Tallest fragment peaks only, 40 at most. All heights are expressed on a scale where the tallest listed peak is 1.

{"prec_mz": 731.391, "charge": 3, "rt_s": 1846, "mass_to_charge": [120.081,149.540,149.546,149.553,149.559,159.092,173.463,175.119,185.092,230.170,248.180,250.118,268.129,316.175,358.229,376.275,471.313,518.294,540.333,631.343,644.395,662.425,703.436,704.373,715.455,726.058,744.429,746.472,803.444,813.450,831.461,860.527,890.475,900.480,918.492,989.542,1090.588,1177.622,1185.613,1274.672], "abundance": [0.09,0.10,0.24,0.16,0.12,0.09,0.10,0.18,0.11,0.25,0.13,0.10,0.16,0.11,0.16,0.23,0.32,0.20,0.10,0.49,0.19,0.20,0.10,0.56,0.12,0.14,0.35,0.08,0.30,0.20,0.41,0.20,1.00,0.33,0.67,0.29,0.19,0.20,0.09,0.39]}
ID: (+229.16)-QLC(+57.02)LSSPSTVSVWTIER
Probability: 0.99
Modifications: a TMT 6/10/11-plex tag on the N-terminus and carbamidomethylation on C3 | Theoretical neutral mass: 2191.1510 Da | Intensity explained: 72% | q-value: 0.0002 | Protein match: Cilia- and flagella-associated protein 43 (CFAP43, Q8NDM7) | Residues: 169-185 | Neutral mass: 2191.151 Da | Residues whose order the peaks leave open: T14-E16
Matched peaks: {"imm W": 159.092, "y1": 175.119, "SP internal": 185.092, "whole tag": 230.170, "b1": 358.229, "b2": 471.313, "y4": 518.294, "b3": 631.343, "y5": 704.373, "b4": 744.429, "y6": 803.444, "b5-H2O": 813.450, "b5": 831.461, "y7": 890.475, "b6-H2O": 900.480, "b6": 918.492, "y8": 989.542, "y9": 1090.588, "y10": 1177.622, "b9-H2O": 1185.613, "y11": 1274.672}

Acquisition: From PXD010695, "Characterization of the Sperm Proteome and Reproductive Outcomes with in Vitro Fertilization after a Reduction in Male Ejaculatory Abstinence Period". The biological source of the sample is Homo sapiens. The sample: material: sperm from semen; clinical group: normal. The proteins had been digested by trypsin. Instrument: Orbitrap Fusion, HCD.